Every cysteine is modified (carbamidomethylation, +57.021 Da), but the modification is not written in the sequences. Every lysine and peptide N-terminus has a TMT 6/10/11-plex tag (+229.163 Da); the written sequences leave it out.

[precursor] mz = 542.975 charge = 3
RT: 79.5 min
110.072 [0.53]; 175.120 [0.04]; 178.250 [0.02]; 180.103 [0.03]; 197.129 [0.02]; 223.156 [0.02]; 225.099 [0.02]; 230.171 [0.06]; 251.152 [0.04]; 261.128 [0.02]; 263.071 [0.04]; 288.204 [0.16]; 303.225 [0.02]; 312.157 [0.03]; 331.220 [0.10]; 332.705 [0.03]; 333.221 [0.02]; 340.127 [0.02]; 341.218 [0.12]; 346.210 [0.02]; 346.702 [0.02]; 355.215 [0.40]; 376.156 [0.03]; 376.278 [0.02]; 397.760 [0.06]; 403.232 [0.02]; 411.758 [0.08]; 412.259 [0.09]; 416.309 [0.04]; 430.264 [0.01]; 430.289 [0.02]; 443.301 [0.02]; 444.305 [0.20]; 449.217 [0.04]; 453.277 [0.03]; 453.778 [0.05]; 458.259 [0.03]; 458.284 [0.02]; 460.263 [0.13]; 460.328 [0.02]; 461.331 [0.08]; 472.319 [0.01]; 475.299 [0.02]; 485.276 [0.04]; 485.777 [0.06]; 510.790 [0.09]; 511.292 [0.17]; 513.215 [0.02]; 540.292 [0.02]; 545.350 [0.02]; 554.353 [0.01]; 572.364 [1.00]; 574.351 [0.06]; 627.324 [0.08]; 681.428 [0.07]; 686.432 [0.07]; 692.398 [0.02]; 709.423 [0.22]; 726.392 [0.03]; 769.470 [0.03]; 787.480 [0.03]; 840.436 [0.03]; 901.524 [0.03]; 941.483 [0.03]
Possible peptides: {"TELITNVSHDIR": "confident"}
Modifications: only the fixed ones
Formula: C67[13C]4H120N19[15N]O23
Share of listed intensity explained: 30%
Cleavages seen: 10 of 11
Source protein: histidine kinase (Dhaf_2939, B8FYN9)
Protein positions: 512-523
Organism: Desulfitobacterium hafniense
Residues the ladder does not order: none
Explained peaks: y1 (175.120), y2 (288.204), y3 (403.232), y4 (540.292), y5 (627.324), y6 (726.392), y7 (840.436), y8 (941.483), b1 (331.220), b2 (460.263), b4 (686.432), b5 (787.480), b6 (901.524), b5-18 (769.470), a1 (303.225), a3 (545.350), internal-SHD (340.127), imm. H (110.072), whole tag (230.171)

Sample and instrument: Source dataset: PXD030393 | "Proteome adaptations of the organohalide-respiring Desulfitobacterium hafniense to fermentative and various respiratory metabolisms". Sample from Desulfitobacterium hafniense DCB-2. The sample: strain: DCB-2; material: cells; extract: OFF-Gel peptide fraction; fraction: 05. Protease for the digest: trypsin. Instrument: Orbitrap Fusion Lumos (fragmentation by HCD).